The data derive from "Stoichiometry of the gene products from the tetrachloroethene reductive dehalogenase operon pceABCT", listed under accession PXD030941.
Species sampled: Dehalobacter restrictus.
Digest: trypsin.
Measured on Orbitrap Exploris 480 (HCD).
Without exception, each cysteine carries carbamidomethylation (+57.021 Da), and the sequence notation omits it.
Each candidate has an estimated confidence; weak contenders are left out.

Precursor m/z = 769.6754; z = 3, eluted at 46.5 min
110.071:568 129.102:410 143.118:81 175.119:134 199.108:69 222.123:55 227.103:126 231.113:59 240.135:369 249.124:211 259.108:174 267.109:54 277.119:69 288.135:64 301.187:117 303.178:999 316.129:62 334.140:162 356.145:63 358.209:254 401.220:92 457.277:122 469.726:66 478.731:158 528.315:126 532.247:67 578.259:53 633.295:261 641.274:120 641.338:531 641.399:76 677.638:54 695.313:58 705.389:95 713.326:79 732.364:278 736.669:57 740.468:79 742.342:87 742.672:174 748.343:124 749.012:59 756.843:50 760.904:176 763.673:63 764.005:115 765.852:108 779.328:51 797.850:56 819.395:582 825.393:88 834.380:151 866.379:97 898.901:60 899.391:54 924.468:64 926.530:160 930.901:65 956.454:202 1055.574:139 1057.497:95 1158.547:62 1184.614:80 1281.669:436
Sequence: EFGIEHGM[+15.9949]MTTTHSVTNDQR
P(correct): 0.50
Other candidates: EFGIEHGMM[+15.9949]TTTHSVTNDQR, 0.50
Too few site-determining ions to place the modification firmly.
Protein: Glyceraldehyde-3-phosphate dehydrogenase (gap, A0A857DIQ6); Residues: 168-187; Neutral mass: 2306.004 Da
Peak labels, taking the likeliest candidate: 175.119 [y1]; 303.178 [y2]; 532.247 [y4]; 633.295 [y5]; 732.364 [y6]; 819.395 [y7]; 956.454 [y8]; 478.731 [y8 2+]; 1057.497 [y9]; 1158.547 [y10]; 797.850 [y14 2+]; 866.379 [y15 2+]; 930.901 [y16 2+]; 677.638 [y18 3+]; 277.119 [b2]; 334.140 [b3]; 713.326 [b6]; 469.726 [y8-H2O 2+]; 765.852 [y14-CH4SO 2+]; 834.380 [y15-CH4SO 2+]; 898.901 [y16-CH4SO 2+]; 259.108 [b2-H2O]; 316.129 [b3-H2O]; 695.313 [b6-H2O]; 779.328 [b14-H2O 2+]; 249.124 [a2]; 748.343 [parent-CH4SO 3+]; 763.673 [parent-H2O 3+]; 764.005 [parent-NH3 3+]; 267.109 [EH internal]; 110.071 [immonium H]